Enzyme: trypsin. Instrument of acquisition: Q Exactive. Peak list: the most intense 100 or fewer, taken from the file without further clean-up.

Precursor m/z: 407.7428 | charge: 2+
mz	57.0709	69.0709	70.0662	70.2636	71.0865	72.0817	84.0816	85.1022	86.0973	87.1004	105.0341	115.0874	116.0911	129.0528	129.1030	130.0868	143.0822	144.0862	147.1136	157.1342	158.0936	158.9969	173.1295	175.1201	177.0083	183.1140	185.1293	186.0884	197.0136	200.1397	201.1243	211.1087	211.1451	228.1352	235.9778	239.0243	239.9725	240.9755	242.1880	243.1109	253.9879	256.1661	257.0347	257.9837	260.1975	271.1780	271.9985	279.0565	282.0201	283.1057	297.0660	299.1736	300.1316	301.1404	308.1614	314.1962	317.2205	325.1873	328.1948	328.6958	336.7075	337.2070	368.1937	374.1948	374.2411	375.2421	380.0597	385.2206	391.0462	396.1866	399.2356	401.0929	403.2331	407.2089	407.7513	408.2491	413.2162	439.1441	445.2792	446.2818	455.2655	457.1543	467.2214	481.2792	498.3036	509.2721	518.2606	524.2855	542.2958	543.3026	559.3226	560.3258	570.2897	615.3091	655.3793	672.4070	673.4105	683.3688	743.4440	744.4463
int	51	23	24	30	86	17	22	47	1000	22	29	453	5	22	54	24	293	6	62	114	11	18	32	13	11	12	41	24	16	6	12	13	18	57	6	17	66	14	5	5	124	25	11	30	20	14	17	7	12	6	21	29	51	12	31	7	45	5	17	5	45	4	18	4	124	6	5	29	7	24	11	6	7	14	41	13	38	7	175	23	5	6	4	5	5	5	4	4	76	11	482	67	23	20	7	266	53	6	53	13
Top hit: AAINAGGLK - almost certain
Formula: C35H63N11O11
Bonds covered: 8 of 8
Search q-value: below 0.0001
Residues the ladder does not order: none
Interpreted peaks: 86.10 imm(L/I), 559.32 y6, 115.09 a2, 143.08 b2, 672.41 y7, 445.28 y5, 374.24 y4, 157.13 internal AI-CO, 542.30 y6-NH3, 560.33 y6 isotope, 147.11 y1, 228.14 internal IN, 129.10 y1-H2O, 673.41 y7 isotope, 743.44 y8, 300.13 internal NAGG, 336.71 y7++, 317.22 y3, 185.13 internal AI, 299.17 internal AIN, 256.17 b3, 130.09 y1-NH3, 186.09 internal NA, 446.28 y5 isotope, 84.08 imm(K-NH3), 87.10 imm(L/I) isotope, 260.20 y2, 328.19 y7-NH3++, 744.45 y8 isotope, 543.30 y6-NH3 isotope, 399.24 precursor-NH3++, 158.09 internal NA-CO, 655.38 y7-NH3, 200.14 internal IN-CO, 144.09 b2 isotope, 375.24 y4 isotope, 116.09 a2 isotope, 243.11 internal NAG, 242.19 y2-H2O, 328.70 y7-NH3++ isotope, 337.21 y7++ isotope